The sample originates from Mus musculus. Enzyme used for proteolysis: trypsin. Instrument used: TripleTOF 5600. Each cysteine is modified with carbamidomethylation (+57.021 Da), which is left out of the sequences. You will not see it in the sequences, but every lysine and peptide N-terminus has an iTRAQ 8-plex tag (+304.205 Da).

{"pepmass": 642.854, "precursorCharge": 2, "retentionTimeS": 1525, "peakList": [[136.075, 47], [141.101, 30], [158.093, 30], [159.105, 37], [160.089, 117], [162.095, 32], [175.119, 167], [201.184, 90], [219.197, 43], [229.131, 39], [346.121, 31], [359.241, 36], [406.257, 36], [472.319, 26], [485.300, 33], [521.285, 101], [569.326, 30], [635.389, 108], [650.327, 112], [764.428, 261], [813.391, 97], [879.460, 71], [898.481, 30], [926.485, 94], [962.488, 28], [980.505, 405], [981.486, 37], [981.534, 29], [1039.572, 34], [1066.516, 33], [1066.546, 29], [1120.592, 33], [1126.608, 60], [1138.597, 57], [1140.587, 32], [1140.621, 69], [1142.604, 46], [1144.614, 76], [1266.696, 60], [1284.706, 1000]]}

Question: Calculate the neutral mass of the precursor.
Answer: 1283.693 Da, where the mass equals 2 times (m/z − 1.00728).

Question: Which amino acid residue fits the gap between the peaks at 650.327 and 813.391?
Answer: The gap is 163.064, which matches tyrosine (Y), residue mass 163.063.

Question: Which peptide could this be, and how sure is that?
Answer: TDEYLLAR
Estimated confidence: 99%

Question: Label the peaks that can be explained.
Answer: y1 at 175.119; y3 at 359.241; y4 at 472.319; y5 at 635.389; y6 at 764.428; y7 at 879.460; b1 at 406.257; b2 at 521.285; b3 at 650.327; b4 at 813.391; b5 at 926.485; b6 at 1039.572; y1-NH3 at 158.093; y2-NH3 at 229.131; a5 at 898.481; prec at 1284.706; Imm-Y at 136.075

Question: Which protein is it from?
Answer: Disabled homolog 2 (Dab2, P98078), residues 35 to 42.

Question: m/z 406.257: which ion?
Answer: That peak, m/z 406.257, is b1: the first residue (T), charge 1+.

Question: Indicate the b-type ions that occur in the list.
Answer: b1, b2, b3, b4, b5 and b6.